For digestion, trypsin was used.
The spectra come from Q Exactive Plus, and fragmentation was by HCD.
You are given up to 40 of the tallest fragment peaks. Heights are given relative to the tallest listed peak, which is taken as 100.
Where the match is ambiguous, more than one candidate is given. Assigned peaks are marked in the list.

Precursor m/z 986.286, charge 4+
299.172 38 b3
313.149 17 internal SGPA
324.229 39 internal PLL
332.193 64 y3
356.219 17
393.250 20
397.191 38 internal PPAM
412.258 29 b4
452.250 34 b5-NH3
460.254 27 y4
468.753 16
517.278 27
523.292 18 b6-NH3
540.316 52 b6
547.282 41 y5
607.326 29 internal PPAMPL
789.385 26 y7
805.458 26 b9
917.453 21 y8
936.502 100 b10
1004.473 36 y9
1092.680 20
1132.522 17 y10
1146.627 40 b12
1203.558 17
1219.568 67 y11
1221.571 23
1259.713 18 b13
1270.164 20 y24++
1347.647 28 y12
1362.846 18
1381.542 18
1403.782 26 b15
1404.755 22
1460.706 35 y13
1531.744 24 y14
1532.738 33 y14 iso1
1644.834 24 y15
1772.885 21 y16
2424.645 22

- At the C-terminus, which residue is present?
  Lysine [K].

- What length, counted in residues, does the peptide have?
  A total of 39 residues.

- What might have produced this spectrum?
  QGLLGAPPAMPLLSGPALSTALLQLALQSQSQNQSQGQK (near certain)

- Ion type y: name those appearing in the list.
  y3, y4, y5, y7, y8, y9, y10, y11, y12, y13, y14, y15, y16 and y24.

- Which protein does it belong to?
  Ribonucleoprotein PTB-binding 1 (Raver1, Q9CW46), residues 359 to 397; it is shared, with other genes numbering 1.